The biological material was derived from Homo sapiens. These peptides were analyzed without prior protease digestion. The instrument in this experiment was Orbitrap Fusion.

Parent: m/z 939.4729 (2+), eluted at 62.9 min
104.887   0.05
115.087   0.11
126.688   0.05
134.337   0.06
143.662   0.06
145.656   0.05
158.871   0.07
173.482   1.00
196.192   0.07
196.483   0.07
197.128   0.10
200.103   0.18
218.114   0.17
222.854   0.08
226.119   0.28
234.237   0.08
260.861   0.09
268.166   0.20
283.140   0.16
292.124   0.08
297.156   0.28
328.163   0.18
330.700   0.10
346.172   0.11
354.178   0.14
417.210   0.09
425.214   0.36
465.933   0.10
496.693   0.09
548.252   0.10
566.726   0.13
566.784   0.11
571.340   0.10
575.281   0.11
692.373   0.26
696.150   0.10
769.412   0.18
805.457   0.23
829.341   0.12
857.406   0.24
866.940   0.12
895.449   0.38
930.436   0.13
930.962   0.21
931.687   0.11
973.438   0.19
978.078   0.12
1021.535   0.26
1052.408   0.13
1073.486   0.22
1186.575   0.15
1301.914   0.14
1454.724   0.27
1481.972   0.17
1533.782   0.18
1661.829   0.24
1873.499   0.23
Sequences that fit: {"GAPQAPVALTDPNASAAQQA": "99%"}
Modifications: none
Calculated monoisotopic mass: 1876.9279 Da
Precursor error: +1.8 ppm
Share of listed intensity explained: 41%
Backbone bonds with an ion: 10 of 19
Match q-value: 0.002
From protein: Nuclear pore complex protein Nup98-Nup96 (NUP98, P52948)
Position in protein: 480-499
Labelled peaks: {"y2": 218.114, "y3": 346.172, "y4": 417.210, "y6": 575.281, "y9": 857.406, "y11": 1073.486, "y12": 1186.575, "b3": 226.119, "b4": 354.178, "b5": 425.214, "b8": 692.373, "b9": 805.457, "b11": 1021.535, "y2-H2O": 200.103, "y3-H2O": 328.163, "precursor-NH3(2+)": 930.962, "APV internal": 268.166, "PNA internal": 283.140, "APQ internal": 297.156}